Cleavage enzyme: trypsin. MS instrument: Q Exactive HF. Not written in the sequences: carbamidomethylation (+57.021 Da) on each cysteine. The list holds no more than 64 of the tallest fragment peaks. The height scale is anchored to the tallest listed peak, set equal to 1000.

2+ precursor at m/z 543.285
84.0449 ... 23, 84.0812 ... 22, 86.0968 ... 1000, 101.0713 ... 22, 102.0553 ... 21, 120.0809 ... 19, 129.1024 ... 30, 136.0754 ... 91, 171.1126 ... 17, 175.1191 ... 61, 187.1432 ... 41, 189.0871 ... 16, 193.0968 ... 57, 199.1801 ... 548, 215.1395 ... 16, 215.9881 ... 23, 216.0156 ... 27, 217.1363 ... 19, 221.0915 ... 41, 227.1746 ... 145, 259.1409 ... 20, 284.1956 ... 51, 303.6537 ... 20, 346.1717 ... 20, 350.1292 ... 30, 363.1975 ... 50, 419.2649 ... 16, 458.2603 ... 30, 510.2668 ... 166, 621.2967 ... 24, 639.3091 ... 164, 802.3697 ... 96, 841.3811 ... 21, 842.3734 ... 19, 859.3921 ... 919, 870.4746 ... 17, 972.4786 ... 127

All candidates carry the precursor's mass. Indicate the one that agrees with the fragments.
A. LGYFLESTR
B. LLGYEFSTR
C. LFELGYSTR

The answer is B.

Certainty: 0.99
What each peak is: immonium L/I = 86.10 | y7 = 859.39 | a2 = 199.18 | y4 = 510.27 | y5 = 639.31 | b2 = 227.17 | y8 = 972.48 | y6 = 802.37 | immonium Y = 136.08 | y1 = 175.12 | int. GY-CO = 193.10 | b3 = 284.20 | y3 = 363.20 | int. GY = 221.09 | y5-H2O = 621.30 | immonium E-H2O = 84.04 | immonium E = 102.06 | y7-H2O = 841.38 | y3-NH3 = 346.17 | y2-NH3 = 259.14 | y7-NH3 = 842.37 | immonium F = 120.08 | int. LG = 171.11 | int. ST = 189.09